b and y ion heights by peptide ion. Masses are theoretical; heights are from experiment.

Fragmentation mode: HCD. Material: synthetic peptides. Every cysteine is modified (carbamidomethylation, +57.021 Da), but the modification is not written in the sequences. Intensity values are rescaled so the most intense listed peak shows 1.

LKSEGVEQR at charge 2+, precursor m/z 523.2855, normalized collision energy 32
175.12=0.05 y1
242.19=0.09 b2
303.18=0.05 y2
329.22=0.02 b3
466.74=0.23 y8++
588.31=0.16 y5
717.35=0.04 y6
804.38=1.00 y7

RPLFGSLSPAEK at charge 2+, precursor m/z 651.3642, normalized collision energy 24
147.11=0.48 y1
254.16=0.05 b2
276.16=0.36 y2
347.19=0.03 y3
429.75=0.11 b8++
444.25=0.68 y4
478.27=0.07 b9++
513.79=0.14 b10++
531.28=0.13 y5
573.31=0.03 y11++
578.31=0.18 b11++
644.36=0.05 y6
658.37=0.04 b6
771.45=0.18 b7
858.48=1.00 b8
1026.57=0.47 b10
1048.57=0.03 y10
1145.62=0.18 y11
1155.62=0.68 b11

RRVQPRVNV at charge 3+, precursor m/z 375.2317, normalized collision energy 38
118.09=0.34 y1
157.11=0.46 b2++
232.13=0.13 y2
270.67=1.00 b4++
313.21=0.19 b2
319.20=0.34 b5++
331.20=0.14 y3
412.28=0.70 b3
446.78=0.30 b7++
584.35=0.57 y5
637.39=0.29 b5
712.41=0.21 y6

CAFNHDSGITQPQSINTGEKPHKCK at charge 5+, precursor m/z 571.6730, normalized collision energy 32
147.11=0.05 y1
232.08=0.03 b2
307.14=0.05 y2
435.24=0.01 y3
445.17=0.04 b8++
492.26=0.03 y8++
501.71=0.05 b9++
541.95=0.09 y14+++
542.78=0.03 y9++
552.23=0.05 b10++
572.30=1.00 y4
599.80=0.10 y10++
656.35=0.04 y11++
669.35=0.07 y5
699.86=0.18 y12++
742.37=0.02 y20+++
812.42=0.10 y14++
889.33=0.09 b8
983.51=0.02 y8
983.51=0.02 y17++
1002.41=0.07 b9
1084.56=0.01 y9
1103.46=0.01 b10

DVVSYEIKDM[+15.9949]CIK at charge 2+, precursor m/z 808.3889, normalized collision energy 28
147.11=0.30 y1
215.10=0.78 b2
260.20=0.07 y2
314.17=0.39 b3
401.20=0.22 b4
567.26=0.26 y4
608.29=0.27 y9++
651.81=0.77 y10++
682.29=0.31 y5
693.31=0.20 b6
701.34=1.00 y11++
750.88=0.15 y12++
806.39=0.11 b7
810.38=0.50 y6
923.47=0.45 y7
1049.52=0.16 b9
1052.51=0.46 y8
1215.57=0.29 y9
1302.61=0.71 y10
1401.68=0.18 y11

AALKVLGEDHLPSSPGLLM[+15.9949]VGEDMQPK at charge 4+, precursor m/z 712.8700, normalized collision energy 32
143.08=0.05 b2
147.11=0.17 y1
244.17=0.88 y2
256.17=0.09 b3
372.22=0.08 y3
384.26=0.11 b4
452.22=0.02 y8++
483.33=0.25 b5
503.26=0.24 y4
517.79=0.34 b10++
525.73=0.05 y9++
574.33=0.19 b11++
582.28=0.02 y10++
596.41=0.16 b6
618.29=0.15 y5
622.85=0.03 b12++
649.35=0.03 b19+++
666.37=0.09 b13++
701.38=0.17 b21+++
709.89=0.24 b14++
747.33=0.14 y6
758.41=0.06 b15++
782.48=0.06 b8
786.92=1.00 b16++
804.36=1.00 y7
843.46=0.67 b17++
897.50=0.15 b9
900.01=0.18 b18++
903.42=0.57 y8
973.52=0.05 b19++
1034.56=0.12 b10
1050.46=0.22 y9
1147.65=0.28 b11
1418.76=0.05 b14

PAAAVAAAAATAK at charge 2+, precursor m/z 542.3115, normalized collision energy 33
147.11=0.23 y1
169.10=0.97 b2
218.15=0.10 y2
240.13=0.98 b3
311.17=0.97 b4
319.20=0.15 y3
390.23=0.13 y4
410.24=0.30 b5
461.27=0.13 y5
481.28=0.12 b6
532.31=0.24 y6
552.31=0.06 b7
603.35=0.45 y7
623.35=0.04 b8
674.38=1.00 y8
773.45=0.51 y9
844.49=0.38 y10
915.53=0.55 y11
986.56=0.36 y12

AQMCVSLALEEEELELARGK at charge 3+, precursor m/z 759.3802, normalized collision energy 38
147.11=0.09 y1
200.10=1.00 b2
204.13=0.05 y2
331.14=0.11 b3
360.24=0.11 y3
431.27=0.20 y4
491.17=0.02 b4
544.36=0.32 y5
651.83=0.02 y11++
673.40=0.32 y6
708.37=0.05 y12++
743.89=0.04 y13++
786.48=0.30 y7
800.43=0.01 y14++
843.95=0.03 y15++
861.40=0.01 b8
915.53=0.31 y8
1044.57=0.27 y9
1173.61=0.33 y10
1302.65=0.33 y11
1415.74=0.25 y12
1486.77=0.25 y13
1599.86=0.02 y14
1686.89=0.05 y15